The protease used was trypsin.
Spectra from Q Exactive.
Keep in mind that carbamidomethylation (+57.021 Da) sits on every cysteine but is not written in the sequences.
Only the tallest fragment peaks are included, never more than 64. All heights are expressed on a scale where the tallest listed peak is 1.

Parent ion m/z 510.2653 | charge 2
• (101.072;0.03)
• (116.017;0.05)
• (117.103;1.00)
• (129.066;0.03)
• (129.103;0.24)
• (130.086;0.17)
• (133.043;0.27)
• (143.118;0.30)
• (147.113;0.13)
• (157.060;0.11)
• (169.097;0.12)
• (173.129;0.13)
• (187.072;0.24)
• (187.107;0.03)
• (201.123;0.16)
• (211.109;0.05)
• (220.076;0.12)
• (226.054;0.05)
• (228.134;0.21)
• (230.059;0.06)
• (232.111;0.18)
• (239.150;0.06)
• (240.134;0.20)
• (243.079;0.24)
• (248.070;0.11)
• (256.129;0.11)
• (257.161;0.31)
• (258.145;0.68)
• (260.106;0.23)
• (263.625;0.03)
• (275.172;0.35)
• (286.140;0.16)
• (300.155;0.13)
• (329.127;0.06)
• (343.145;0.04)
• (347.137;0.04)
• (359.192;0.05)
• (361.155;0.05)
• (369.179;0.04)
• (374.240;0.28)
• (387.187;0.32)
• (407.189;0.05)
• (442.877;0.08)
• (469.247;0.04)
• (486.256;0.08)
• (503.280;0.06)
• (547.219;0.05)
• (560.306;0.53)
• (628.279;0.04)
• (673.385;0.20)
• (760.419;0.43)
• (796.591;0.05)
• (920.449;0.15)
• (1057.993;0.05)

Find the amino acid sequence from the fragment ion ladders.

Precursor record: m/z 510.2653 | charge 2+ | neutral mass 1018.516 Da.

y fragments, read from the C-terminus, starting with one water and one proton (19.018):
y1 147.113: +128.095 = K
y2 275.172: +128.059 = Q
y3 374.240: +99.068 = V
y4 503.280: +129.040 = E
y5 560.306: +57.026 = G
y6 673.385: +113.079 = L/I
y7 760.419: +87.034 = S
y8 920.449: +160.030 = C(+57.02)
From the last y ion to the intact peptide (MH+): 99.07 = V

From a start of one proton (1.007), the b ions read from the N-terminal end:
b2 260.106: +259.099 = tentatively C(+57.02) + V, or M + Q, order unknown
b3 347.137: +87.031 = S

With a calculated mass of 1018.512 Da, VCSLGEVQK is the matched peptide. The masses do not tell L from I, so that choice is not read from the ladders.

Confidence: 0.99
Fragment matches: imm. Q (101.07), y1-H2O+ (129.10), y1-NH3+ (130.09), imm. C(cam) (133.04), y1+ (147.11), SL-CO internal (173.13), GE internal (187.07), SL internal (201.12), CS-CO internal (220.08), VQ internal (228.13), CS-H2O internal (230.06), a2+ (232.11), CS internal (248.07), y2-H2O+ (257.16), y2-NH3+ (258.15), b2+ (260.11), y2+ (275.17), GEV internal (286.14), LGE internal (300.16), b3-H2O+ (329.13), CSL-H2O internal (343.15), b3+ (347.14), CSL internal (361.16), y3+ (374.24), SLGE internal (387.19), y4-NH3+ (486.26), y4+ (503.28), y5+ (560.31), b6-H2O+ (628.28), y6+ (673.39), y7+ (760.42), y8+ (920.45)